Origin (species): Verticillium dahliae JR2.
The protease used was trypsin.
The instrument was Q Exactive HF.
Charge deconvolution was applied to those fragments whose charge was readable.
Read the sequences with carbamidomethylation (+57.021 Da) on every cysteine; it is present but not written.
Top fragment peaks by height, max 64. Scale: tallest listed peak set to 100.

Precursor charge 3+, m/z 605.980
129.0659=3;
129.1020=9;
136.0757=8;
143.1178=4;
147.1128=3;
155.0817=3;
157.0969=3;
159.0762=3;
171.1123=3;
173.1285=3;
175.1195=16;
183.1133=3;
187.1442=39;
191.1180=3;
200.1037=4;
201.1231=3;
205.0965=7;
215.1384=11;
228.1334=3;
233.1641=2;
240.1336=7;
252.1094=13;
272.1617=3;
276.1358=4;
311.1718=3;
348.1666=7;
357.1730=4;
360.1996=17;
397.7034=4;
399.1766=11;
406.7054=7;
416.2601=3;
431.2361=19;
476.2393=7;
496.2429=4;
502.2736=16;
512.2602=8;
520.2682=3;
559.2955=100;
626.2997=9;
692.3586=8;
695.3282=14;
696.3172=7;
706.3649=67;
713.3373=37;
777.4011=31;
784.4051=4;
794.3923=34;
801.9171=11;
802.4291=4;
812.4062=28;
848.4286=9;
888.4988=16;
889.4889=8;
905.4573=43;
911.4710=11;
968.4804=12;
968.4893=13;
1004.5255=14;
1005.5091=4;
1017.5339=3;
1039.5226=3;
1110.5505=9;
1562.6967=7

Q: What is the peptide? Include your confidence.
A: NHFLNSVVGAAFGAAGQR
ID confidence: 99%

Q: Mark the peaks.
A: GA internal = 129.0659 | VG-CO internal = 129.1020 | VG internal = 157.0969 | y1 = 175.1195 | GAA internal = 200.1037 | FG internal = 205.0965 | LN internal = 228.1334 | b2 = 252.1094 | AFG internal = 276.1358 | b6-H2O^2 = 348.1666 | b6^2 = 357.1730 | y3 = 360.1996 | b7-H2O^2 = 397.7034 | b3 = 399.1766 | b7^2 = 406.7054 | y4 = 431.2361 | b9-NH3^2 = 476.2393 | y5 = 502.2736 | b4 = 512.2602 | b10^2 = 520.2682 | y6 = 559.2955 | b5 = 626.2997 | b6-H2O = 695.3282 | b6-NH3 = 696.3172 | y7 = 706.3649 | b6 = 713.3373 | y8 = 777.4011 | a7 = 784.4051 | b7-H2O = 794.3923 | b7 = 812.4062 | y9 = 848.4286 | y10 = 905.4573 | b8 = 911.4710 | b9 = 968.4893 | y11 = 1004.5255 | b10 = 1039.5226 | b11 = 1110.5505